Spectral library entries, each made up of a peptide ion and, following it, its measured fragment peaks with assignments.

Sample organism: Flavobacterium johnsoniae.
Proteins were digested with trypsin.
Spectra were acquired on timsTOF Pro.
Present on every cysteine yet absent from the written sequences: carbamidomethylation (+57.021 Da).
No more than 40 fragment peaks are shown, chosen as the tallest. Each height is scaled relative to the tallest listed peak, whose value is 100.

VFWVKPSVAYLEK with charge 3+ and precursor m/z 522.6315
(1079.819, 6)
(909.498, 15)
(906.488, 100) y8
(890.472, 15)
(834.439, 47)
(833.437, 24)
(830.555, 25)
(809.443, 15) y7
(778.408, 16)
(760.393, 56)
(734.902, 34)
(733.907, 26) y12^2
(720.365, 44)
(698.783, 10)
(660.368, 29) y11^2
(658.416, 24)
(652.344, 21)
(647.366, 16)
(631.351, 16)
(623.339, 19) y5
(621.300, 81)
(611.273, 22)
(604.363, 19)
(582.354, 15)
(552.299, 34) y4
(541.285, 26)
(539.786, 32)
(524.293, 28)
(518.302, 17)
(494.303, 32)
(476.290, 22)
(454.254, 23)
(412.258, 24) int(VKPS)
(398.220, 17)
(363.210, 30)
(334.151, 17)
(258.159, 15)
(247.145, 34) b2
(220.151, 17)
Confidence: 99%

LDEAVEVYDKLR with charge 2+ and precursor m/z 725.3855
(1449.752, 100)
(1023.573, 8)
(1021.577, 21) y8
(922.500, 26) y7
(783.887, 19)
(778.735, 8)
(757.390, 17)
(696.391, 17)
(694.381, 30) y5
(668.839, 20) y11^2
(657.316, 30) b6
(604.332, 43)
(602.317, 20) y10-H2O^2
(602.286, 27)
(582.320, 25)
(549.075, 17)
(531.329, 22) y4
(483.244, 20)
(412.210, 24)
Confidence: 99%

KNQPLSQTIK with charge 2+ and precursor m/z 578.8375
(1156.673, 100) precursor
(1030.576, 4)
(1028.583, 2) y9
(1012.563, 2)
(1010.554, 3) b9
(993.546, 3) b9-NH3
(944.518, 2)
(924.507, 2)
(914.668, 2)
(896.517, 5) y8-H2O
(889.424, 1)
(875.500, 3)
(838.414, 2)
(796.444, 2) b7
(786.478, 48) y7
(757.425, 2)
(708.373, 4)
(658.372, 2)
(640.363, 8)
(584.297, 1)
(582.748, 2)
(582.339, 1)
(581.297, 2)
(576.331, 5) y5
(570.327, 7) precursor-NH3^2
(554.282, 4)
(542.310, 2)
(489.292, 3)
(488.228, 4)
(472.293, 3)
(449.249, 4) b8^2
(440.738, 4) b8-NH3^2
(426.242, 4)
(371.207, 20) b3
(367.196, 6)
(354.193, 4)
(308.170, 4)
(252.134, 4)
Confidence: 98%

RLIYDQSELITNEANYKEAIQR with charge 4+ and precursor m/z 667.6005
(1662.883, 31) y14
(1549.801, 100) y13
(1436.710, 98) y12
(1335.659, 47) y11
(1119.586, 7)
(1021.542, 7) y8
(1006.502, 20)
(988.480, 15) b8-NH3
(977.512, 7)
(940.468, 11)
(939.988, 7) y16^2
(907.492, 8) y7
(896.967, 11)
(895.351, 10)
(876.461, 10) b7
(864.389, 7)
(858.438, 21) b7-H2O
(789.415, 22) b6
(723.856, 7)
(710.849, 12) y12-NH3^2 isotope
(710.349, 12) y12-NH3^2
(663.309, 7)
(661.368, 20) b5
(660.828, 7)
(642.810, 7)
(626.316, 7)
(618.334, 9)
(616.330, 8) y5
(614.251, 8)
(609.303, 15)
(546.344, 12) b4
(526.285, 7)
(511.265, 14) y8^2
(504.259, 7)
(431.160, 7)
(429.727, 23) b7-H2O^2
(416.219, 7)
(339.696, 6)
(303.184, 10)
(244.164, 6)
Confidence: 99%